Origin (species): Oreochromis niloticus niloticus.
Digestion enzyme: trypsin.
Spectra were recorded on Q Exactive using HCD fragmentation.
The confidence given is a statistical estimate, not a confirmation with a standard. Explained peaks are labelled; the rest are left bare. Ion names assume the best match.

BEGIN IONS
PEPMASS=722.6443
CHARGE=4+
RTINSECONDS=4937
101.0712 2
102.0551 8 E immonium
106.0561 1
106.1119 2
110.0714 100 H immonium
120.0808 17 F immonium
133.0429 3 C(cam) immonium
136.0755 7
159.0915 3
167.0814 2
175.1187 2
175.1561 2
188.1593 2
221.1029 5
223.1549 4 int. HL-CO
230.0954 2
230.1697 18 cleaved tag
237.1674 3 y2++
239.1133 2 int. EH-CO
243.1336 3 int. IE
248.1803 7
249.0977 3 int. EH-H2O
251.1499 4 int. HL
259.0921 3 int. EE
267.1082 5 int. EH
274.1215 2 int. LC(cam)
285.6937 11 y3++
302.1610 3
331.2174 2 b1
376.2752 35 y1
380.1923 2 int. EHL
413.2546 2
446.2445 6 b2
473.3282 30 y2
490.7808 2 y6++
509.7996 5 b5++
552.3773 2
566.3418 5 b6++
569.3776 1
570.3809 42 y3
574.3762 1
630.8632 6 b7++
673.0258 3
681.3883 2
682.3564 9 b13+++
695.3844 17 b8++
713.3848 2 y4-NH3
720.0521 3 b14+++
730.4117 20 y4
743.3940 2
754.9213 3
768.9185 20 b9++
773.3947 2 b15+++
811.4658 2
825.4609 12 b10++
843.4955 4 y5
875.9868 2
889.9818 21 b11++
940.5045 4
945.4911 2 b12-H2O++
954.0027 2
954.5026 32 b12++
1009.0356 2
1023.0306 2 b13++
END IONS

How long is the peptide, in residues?
18 residues long.

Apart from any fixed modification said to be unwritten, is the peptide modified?
Yep: a TMT 6/10/11-plex tag on the N-terminus, a TMT 6/10/11-plex tag on K5, carbamidomethylation on C15 and a TMT 6/10/11-plex tag on K18.

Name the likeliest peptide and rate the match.
(tmt)-TDTNK(tmt)IEEFLEEHLC(cam)PPK(tmt)
Chance of being right: 0.99

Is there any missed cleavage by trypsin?
1 left uncut: after K5.

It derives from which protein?
Chloride intracellular channel protein (CLIC1, I3KUE9), residues 76 to 93.

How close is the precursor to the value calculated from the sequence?
Computed m/z 722.6424, giving +2.6 ppm error.

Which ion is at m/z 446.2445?
Ion: b2. m/z: 446.2445. Corresponds to the first 2 residues (TD), charge 1+.